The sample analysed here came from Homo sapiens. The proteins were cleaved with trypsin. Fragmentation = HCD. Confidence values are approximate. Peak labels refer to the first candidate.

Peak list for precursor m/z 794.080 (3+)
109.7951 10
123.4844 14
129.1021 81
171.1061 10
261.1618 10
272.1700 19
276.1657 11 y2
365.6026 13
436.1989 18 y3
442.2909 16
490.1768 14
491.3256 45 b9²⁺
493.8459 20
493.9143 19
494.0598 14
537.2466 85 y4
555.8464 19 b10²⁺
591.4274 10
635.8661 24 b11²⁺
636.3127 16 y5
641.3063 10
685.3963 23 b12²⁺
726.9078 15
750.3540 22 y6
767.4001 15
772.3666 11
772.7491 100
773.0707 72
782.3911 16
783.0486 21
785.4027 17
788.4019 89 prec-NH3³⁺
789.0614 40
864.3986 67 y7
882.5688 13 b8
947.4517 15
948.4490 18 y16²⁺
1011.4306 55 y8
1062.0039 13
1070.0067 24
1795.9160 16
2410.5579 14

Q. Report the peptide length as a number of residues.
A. The peptide is 20 residues long.

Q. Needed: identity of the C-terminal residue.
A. R = arginine.

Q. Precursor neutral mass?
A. Computed: 2379.218 Da. Method: (m/z − 1.00728) × 3.

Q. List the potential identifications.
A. KLKDGKLVVEC[+57.0215]VM[+15.9949]NNVTC[+57.0215]TR
Chance of being right: 0.99
Could also be: nothing close

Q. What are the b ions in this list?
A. b8, b9, b10, b11 and b12.

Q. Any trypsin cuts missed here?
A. 3 missed, following K1, K3 and K6.

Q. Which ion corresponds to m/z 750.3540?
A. The ion at m/z 750.3540 is y6, corresponding to the last 6 residues (NVTCTR), charge 1+.

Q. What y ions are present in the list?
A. y2, y3, y4, y5, y6, y7, y8 and y16.